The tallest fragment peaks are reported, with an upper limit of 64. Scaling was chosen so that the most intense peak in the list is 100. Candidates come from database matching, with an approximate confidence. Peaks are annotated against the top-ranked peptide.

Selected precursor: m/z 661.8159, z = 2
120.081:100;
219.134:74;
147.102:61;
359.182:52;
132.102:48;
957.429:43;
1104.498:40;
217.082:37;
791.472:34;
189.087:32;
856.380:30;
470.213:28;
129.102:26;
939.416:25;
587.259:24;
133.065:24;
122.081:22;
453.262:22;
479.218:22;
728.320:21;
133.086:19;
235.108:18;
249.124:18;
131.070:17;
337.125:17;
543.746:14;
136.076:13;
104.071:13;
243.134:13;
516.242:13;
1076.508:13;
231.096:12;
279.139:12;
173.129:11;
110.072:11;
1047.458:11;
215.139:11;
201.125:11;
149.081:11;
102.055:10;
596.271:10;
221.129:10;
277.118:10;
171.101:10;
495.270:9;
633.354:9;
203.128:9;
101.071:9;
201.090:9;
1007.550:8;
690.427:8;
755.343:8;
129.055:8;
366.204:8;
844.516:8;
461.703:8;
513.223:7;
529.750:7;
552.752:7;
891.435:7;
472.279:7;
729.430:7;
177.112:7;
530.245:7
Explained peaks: 132.102 (y1 +L), 219.134 (y2 +S), 366.204 (y3 +F), 231.096 (b2 +TE), 516.242 (b4 +RE), 728.320 (b6 +PD), 856.380 (b7 +Q), 957.429 (b8 +T), 479.218 (b8^2), 1104.498 (b9 +F), 552.752 (b9^2), 596.271 (b10^2 +S), 201.125 (y2-H2O), 939.416 (b8-H2O), 470.213 (b8-H2O^2), 543.746 (b9-H2O^2), 587.259 (b10-H2O^2), 1076.508 (a9), 221.129 (int. TF-CO), 235.108 (int. FS), 249.124 (int. TF), 101.071 (immonium Q), 102.055 (immonium E), 120.081 (immonium F)
Best candidate: TEREPDQTFSL (almost certain)
Modified residues: none
Monoisotopic mass: 1321.6150 Da
Mass error: +1.7 ppm
Explained intensity: 49%
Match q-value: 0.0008
From protein: PITH domain-containing protein 1 (PITHD1, Q9GZP4)
Stretches of unproven order: T1-E2, R3-E4, P5-D6

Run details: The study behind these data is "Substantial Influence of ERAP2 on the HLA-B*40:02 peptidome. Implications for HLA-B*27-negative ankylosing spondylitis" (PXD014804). The analysed material came from Homo sapiens. Recorded for this sample: strain: HMy2.C1R transfected with HLA-B*40:02; material: B lymphoblastoid cells; extract: HLA class I-bound peptides (W6/32 immunoaffinity, acid elution). No protease was added before measurement. Instrument = Q Exactive; fragmentation = HCD.